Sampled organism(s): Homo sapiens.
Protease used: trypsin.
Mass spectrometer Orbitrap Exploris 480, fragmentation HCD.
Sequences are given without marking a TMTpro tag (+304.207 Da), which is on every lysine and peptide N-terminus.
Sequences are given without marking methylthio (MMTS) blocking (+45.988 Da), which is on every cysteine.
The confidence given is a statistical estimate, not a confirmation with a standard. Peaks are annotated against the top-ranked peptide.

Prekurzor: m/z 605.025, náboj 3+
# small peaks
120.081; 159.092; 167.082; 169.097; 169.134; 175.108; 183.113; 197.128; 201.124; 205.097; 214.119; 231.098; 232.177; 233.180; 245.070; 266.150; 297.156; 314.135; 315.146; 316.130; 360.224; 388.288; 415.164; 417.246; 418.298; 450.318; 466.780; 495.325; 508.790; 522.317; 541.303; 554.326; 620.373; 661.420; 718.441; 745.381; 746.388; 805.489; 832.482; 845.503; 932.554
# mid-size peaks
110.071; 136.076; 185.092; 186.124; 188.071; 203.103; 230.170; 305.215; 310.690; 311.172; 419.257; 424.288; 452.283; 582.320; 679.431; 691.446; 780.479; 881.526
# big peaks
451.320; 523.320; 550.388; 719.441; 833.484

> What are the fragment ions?
imm. F 120.081
internal AP 169.097
internal PV-28 169.134
internal TT-28 175.108
internal VT-18 183.113
internal TT-18 185.092
internal VN-28 186.124
internal PV 197.128
internal VT 201.124
internal TT 203.103
internal VN 214.119
internal TE 231.098
tag ion 305.215
internal PVN 311.172
a1 424.288
y1 451.320
b1 452.283
a2 495.325
b2 523.320
y2 550.388
b3 620.373
y3-18 661.420
y3 679.431
a4 691.446
b4 719.441
y4 780.479
a5 805.489
b5 833.484
y5 881.526
b6 932.554

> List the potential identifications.
FAPVNVTTEVK [99%]

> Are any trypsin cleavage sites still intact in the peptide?
There are none.

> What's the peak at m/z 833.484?
The peak at m/z 833.484 belongs to b5, i.e. the first 5 residues (FAPVN), charge 1+.

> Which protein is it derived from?
Elongation factor 1-alpha 1 (EEF1A1, P68104), residues 280 to 290 (not unique: other genes encoding it, 1).

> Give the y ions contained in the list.
y1, y2, y3, y4 and y5.